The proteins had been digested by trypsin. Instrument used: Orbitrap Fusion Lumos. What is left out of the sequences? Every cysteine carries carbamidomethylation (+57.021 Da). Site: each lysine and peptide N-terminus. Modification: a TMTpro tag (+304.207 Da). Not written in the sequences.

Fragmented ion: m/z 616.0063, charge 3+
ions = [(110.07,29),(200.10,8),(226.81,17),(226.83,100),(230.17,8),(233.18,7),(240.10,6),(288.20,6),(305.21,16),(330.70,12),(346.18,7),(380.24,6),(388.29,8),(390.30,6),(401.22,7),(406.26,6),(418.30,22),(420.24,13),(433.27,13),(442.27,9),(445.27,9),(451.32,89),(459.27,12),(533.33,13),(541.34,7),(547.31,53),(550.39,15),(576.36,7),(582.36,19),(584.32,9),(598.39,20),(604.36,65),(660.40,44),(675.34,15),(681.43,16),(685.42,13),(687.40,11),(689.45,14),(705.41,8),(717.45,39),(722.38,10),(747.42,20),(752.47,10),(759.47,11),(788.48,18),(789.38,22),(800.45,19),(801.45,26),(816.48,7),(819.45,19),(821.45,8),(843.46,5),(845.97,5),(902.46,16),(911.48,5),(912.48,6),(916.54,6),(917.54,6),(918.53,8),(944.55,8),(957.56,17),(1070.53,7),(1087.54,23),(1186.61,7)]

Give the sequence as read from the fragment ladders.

The precursor sits at m/z 616.0063 with charge 3+, so the neutral mass is 1844.997 Da.

The y series is read from the C-terminus and starts from water plus a proton (19.018):
y? 346.18: +327.16 = unidentified residues
y? 459.27: +113.09 = L/I
y? 675.34: +216.07 = a mass that would fit D + T, or E + S
y? 789.38: +114.04 = N
y? 902.46: +113.08 = L/I
y? 1087.54: +185.08 = a mass that would fit A + N, or G + Q
y? 1186.61: +99.07 = V
From the last y ion up to MH+: 659.39 = unidentified residues

Stepping through the b ions from the N-terminus, beginning from a proton (1.007):
b1 433.27: +432.26 = Q with the terminal +304.21
b2 547.31: +114.04 = N
b3 660.40: +113.09 = L/I
b4 759.47: +99.07 = V
b5 816.48: +57.01 = G
b6 944.55: +128.07 = Q

Sequence with mass gaps: QNLVGQLN[gap 216.07]L[gap 327.16]. Leu and Ile weigh the same, so both are written L.

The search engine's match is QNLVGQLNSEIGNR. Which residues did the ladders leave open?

216.07: SE, 216.075 by calculation
327.16: GNR, 327.166 by calculation
The peptide's calculated mass is 1845.003 Da.

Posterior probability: 0.99
Peaks accounted for:
- 305.21: tag ion
- 346.18: y3
- 433.27: b1
- 459.27: y4
- 547.31: b2
- 660.40: b3
- 675.34: y6
- 759.47: b4
- 789.38: y7
- 816.48: b5
- 902.46: y8
- 944.55: b6
- 1070.53: y10-NH3
- 1087.54: y10
- 1186.61: y11